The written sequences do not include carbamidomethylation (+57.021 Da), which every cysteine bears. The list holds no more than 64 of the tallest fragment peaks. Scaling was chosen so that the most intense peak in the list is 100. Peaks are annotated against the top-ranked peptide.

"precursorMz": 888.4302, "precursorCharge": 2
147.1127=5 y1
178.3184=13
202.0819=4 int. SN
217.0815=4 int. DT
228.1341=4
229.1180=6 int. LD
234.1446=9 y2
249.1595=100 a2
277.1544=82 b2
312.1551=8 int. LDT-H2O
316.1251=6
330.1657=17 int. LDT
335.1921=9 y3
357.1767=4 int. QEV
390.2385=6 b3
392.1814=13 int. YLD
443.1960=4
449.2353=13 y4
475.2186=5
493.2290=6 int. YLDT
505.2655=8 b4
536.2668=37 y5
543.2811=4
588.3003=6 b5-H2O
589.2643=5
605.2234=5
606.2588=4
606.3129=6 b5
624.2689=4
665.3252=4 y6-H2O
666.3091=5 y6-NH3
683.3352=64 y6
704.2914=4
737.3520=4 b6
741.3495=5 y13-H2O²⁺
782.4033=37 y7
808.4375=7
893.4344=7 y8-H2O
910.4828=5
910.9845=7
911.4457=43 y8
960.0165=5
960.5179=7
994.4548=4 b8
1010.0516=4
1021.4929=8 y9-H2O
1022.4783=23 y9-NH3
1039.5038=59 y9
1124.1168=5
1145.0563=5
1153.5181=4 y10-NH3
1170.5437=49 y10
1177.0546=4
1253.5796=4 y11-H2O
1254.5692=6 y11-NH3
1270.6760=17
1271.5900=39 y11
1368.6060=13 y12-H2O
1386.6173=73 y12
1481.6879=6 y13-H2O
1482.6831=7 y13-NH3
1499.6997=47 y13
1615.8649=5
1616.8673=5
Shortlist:
1. LYLDTMQEVFSNTSK: firm, 99%
Mods: none
Precursor error: +0.6 ppm
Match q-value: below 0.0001
Observed mass: 1774.846 Da

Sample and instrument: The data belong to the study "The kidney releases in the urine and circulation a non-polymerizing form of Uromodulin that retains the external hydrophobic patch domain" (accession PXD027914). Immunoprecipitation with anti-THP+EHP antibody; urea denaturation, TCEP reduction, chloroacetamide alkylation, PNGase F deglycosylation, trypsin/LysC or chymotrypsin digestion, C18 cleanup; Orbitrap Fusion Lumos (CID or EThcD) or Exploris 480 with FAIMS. enzyme=trypsin. Fragmentation was done with HCD.